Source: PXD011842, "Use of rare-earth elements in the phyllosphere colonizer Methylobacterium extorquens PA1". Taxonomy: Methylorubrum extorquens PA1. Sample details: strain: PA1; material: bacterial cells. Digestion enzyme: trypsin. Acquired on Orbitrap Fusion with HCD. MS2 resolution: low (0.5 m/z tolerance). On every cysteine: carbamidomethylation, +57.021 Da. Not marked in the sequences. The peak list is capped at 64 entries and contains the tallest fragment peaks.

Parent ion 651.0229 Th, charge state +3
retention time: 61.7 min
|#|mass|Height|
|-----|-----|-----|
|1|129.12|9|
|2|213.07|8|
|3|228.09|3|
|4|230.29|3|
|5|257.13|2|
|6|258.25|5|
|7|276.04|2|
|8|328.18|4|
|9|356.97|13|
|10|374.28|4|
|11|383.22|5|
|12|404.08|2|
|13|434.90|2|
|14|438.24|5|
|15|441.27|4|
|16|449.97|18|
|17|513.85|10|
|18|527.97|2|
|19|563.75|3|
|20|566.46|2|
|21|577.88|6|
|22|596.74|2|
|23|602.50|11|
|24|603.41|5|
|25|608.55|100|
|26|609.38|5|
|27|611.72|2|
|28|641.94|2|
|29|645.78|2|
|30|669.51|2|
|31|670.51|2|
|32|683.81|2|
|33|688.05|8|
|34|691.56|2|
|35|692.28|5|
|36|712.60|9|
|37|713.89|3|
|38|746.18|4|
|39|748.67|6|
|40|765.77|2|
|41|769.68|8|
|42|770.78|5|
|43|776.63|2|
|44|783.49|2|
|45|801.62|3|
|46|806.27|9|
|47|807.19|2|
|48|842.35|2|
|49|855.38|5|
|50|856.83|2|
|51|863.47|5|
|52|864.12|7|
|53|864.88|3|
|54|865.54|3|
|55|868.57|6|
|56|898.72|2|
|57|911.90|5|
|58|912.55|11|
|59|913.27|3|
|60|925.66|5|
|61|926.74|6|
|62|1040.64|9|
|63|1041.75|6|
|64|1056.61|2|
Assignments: y3 +VQK 374.28, y6 +PQL 712.60, y6^2 356.97, y7 +G 769.68, y8 +V 868.57, y9 +G 925.66, b2 +GA 129.12, b7 670.51, y7+i 770.78
ID: GAPDDLTKLNGVGPQLVQK isolated at M+1, likely